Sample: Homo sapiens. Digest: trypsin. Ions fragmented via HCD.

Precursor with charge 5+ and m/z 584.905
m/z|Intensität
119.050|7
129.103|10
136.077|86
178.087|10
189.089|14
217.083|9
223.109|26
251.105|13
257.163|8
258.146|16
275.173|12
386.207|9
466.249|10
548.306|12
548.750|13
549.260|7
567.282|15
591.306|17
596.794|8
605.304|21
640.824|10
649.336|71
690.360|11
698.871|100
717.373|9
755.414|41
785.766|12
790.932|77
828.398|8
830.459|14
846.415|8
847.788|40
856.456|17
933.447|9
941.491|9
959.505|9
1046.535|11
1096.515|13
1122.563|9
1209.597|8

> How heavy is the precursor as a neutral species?
Neutral mass = 5 × (m/z − 1.00728) = 2919.489 Da.

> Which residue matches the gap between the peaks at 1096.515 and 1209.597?
The separation is 113.082, consistent with leucine or isoleucine (L/I) at residue mass 113.084.

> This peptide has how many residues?
Length: 24 residues.

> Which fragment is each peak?
- y2, 275.173
- y4, 567.282
- y8++, 548.306
- y10++, 649.336
- y11++, 698.871
- y11+++, 466.249
- y12++, 755.414
- y13++, 790.932
- y14++, 856.456
- y19+++, 785.766
- y21+++, 847.788
- b2, 251.105
- b9, 1096.515
- b10, 1209.597
- b10++, 605.304
- y1-H2O, 129.103
- y2-H2O, 257.163
- y2-NH3, 258.146
- y3-H2O, 386.207
- y10-NH3++, 640.824
- y11-NH3++, 690.360
- b10-NH3++, 596.794
- b18-H2O++, 1046.535
- a2, 223.109
- internal SE-CO, 189.089
- internal SE, 217.083
- immonium Y, 136.077

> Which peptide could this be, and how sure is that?
YSEGEIRFNLMAIVSDRKMIYEQK, 0.99

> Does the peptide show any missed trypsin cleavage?
3 (after R7, R17 and K18).

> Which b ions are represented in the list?
b2, b9 and b10.